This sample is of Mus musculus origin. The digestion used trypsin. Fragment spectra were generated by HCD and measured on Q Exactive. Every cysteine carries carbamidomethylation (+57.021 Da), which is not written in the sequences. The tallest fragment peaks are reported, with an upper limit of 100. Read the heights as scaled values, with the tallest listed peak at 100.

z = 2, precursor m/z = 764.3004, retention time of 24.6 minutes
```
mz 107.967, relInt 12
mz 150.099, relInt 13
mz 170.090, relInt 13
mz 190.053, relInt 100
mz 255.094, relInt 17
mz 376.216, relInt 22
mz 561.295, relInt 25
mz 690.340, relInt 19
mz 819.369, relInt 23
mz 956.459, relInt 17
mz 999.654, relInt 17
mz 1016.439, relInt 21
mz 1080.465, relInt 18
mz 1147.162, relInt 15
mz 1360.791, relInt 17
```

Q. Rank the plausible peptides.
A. (+42.01)-M(+15.99)EENM(+15.99)EEGQTQK (prob. 99%)

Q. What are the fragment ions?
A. 376.216 (y(3)), 561.295 (y(5)), 690.340 (y(6)), 819.369 (y(7)), 1080.465 (y(9)), 190.053 (b(1))

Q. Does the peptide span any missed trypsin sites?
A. No site was missed.

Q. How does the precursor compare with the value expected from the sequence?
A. Expected m/z 764.3005; deviation -0.2 ppm.

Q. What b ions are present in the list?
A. b1.

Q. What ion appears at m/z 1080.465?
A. For m/z 1080.465, the assignment is y(9): the last 9 residues (NMEEGQTQK), charge 1+.